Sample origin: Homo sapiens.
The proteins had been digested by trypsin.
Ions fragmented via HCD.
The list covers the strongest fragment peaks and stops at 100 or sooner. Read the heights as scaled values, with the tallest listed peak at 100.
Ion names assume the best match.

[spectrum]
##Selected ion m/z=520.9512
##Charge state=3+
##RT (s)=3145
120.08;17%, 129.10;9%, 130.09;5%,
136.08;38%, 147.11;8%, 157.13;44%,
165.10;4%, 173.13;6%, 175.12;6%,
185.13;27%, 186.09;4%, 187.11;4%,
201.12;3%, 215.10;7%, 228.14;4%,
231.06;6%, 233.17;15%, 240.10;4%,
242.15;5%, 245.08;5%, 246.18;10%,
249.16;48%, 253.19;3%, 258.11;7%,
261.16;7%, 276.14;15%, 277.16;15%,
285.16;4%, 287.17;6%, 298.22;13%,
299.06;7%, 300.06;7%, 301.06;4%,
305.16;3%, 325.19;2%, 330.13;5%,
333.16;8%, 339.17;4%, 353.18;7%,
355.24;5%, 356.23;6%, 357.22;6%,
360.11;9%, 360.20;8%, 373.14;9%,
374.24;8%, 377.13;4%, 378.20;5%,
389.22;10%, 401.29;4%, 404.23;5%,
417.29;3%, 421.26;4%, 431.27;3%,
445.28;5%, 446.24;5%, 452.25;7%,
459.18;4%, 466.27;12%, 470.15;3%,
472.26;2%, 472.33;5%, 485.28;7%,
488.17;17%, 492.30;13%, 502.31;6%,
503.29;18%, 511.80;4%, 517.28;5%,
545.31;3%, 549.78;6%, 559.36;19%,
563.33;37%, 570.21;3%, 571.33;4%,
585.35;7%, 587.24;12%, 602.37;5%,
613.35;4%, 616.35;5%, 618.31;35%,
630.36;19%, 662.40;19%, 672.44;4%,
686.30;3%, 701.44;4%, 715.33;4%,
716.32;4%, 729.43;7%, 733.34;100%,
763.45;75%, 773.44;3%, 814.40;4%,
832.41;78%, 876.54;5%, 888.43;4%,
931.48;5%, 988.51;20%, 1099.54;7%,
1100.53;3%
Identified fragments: y1 +K 147.11, y2 +V 246.18, y3 +Q 374.24, y4 +E 503.29, y5 +D 618.31, y6 +D 733.34, y7 +V 832.41, y8 +V 931.48, y9 +G 988.51, b2 +AL 185.13, b3 +L 298.22, b4 +F 445.28, b6 +QG 630.36, b7 +V 729.43, y1-18 129.10, y1-17 130.09, y3-18 356.23, y3-17 357.22, y4-18 485.28, y6-18 715.33, y6-17 716.32, y7-18 814.40, y10-17 1099.54, y10-18^2 549.78, b6-17 613.35, a2 157.13, a4 417.29, a6 602.37, a7 701.44, int(QG) 186.09, int(VD-28) 187.11, int(VD) 215.10, int(QV) 228.14, int(DD) 231.06, int(LF-28) 233.17, int(EQ-18) 240.10, int(DE) 245.08, int(EQ) 258.11, int(LF) 261.16, int(FQ) 276.14, int(QGV) 285.16, int(VDD) 330.13, int(FQG) 333.16, int(DDE) 360.11, int(DEQ) 373.14, int(LFQ) 389.22, int(LFQG) 446.24, int(VDDE) 459.18, int(DDEQ) 488.17, int(LLFQ) 502.31, imm. F 120.08
Best match: ALLFQGVVDDEQVK
ID confidence: 99%
Calculated monoisotopic mass: 1559.8195 Da
Mass error: +7.8 ppm
Explained intensity: 58%
Cleavages seen: 12 of 13
From protein: Protein-arginine deiminase type-3 (PADI3, Q9ULW8)
Protein positions: 511-524
Protein's organism: Homo sapiens
Residues the ladder does not order: A1-L2